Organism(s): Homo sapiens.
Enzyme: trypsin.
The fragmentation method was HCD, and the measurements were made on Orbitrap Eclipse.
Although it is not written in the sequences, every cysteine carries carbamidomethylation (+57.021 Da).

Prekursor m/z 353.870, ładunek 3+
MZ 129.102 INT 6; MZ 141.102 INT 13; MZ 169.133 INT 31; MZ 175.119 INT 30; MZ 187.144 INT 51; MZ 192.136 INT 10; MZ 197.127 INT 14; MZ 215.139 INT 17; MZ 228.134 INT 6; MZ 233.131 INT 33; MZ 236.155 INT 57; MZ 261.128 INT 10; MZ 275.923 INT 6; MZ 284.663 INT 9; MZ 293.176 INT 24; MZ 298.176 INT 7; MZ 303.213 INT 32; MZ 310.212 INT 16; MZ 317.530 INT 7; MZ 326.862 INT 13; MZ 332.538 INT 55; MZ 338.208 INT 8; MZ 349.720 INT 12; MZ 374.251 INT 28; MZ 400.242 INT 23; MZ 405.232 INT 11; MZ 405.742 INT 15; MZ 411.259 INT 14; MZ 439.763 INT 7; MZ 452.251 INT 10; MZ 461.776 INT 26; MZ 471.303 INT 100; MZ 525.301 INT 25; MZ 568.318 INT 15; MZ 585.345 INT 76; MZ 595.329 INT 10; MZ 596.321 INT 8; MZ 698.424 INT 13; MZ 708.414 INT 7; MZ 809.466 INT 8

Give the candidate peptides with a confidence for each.
M[Oxidation]LTINPAKR (0.99)

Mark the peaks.
- 175.119: y1+
- 303.213: y2+
- 374.251: y3+
- 471.303: y4+
- 236.155: y4++
- 585.345: y5+
- 293.176: y5++
- 698.424: y6+
- 349.720: y6++
- 400.242: y7++
- 261.128: b2+
- 568.318: y5-NH3+
- 284.663: y5-NH3++
- 197.127: b2-CH4SO+
- 298.176: b3-CH4SO+
- 411.259: b4-CH4SO+
- 525.301: b5-CH4SO+
- 233.131: a2+
- 332.538: p-CH4SO+++
- 187.144: int. LT-CO
- 215.139: int. LT
- 228.134: int. IN